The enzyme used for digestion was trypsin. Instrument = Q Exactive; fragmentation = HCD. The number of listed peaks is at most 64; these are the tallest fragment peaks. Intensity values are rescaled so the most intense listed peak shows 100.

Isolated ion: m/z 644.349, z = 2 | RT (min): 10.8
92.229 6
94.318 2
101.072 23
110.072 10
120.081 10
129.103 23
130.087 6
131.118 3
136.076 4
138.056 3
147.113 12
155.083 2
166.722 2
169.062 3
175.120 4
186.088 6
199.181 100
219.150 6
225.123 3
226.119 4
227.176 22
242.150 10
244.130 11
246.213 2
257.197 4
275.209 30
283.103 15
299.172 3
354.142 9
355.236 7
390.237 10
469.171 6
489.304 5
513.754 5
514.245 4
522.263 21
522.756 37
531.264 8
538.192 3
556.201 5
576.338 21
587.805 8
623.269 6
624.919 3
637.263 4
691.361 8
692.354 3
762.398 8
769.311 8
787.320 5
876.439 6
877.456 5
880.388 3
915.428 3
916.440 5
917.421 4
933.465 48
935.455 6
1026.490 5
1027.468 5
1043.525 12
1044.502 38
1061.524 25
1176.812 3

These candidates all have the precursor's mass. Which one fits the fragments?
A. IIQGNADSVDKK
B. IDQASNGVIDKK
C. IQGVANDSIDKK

A, which is IIQGNADSVDKK.

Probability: 99%
Labelled peaks: 147.113 -> y1, 275.209 -> y2, 390.237 -> y3, 489.304 -> y4, 576.338 -> y5, 691.361 -> y6, 762.398 -> y7, 876.439 -> y8, 933.465 -> y9, 1061.524 -> y10, 531.264 -> y10 2+, 587.805 -> y11 2+, 227.176 -> b2, 355.236 -> b3, 129.103 -> y1-H2O, 130.087 -> y1-NH3, 257.197 -> y2-H2O, 916.440 -> y9-NH3, 1043.525 -> y10-H2O, 1044.502 -> y10-NH3, 522.263 -> y10-H2O 2+, 522.756 -> y10-NH3 2+, 199.181 -> a2, 186.088 -> int. QG, 242.150 -> int. IQ, 244.130 -> int. DK, 299.172 -> int. IQG, 101.072 -> imm. Q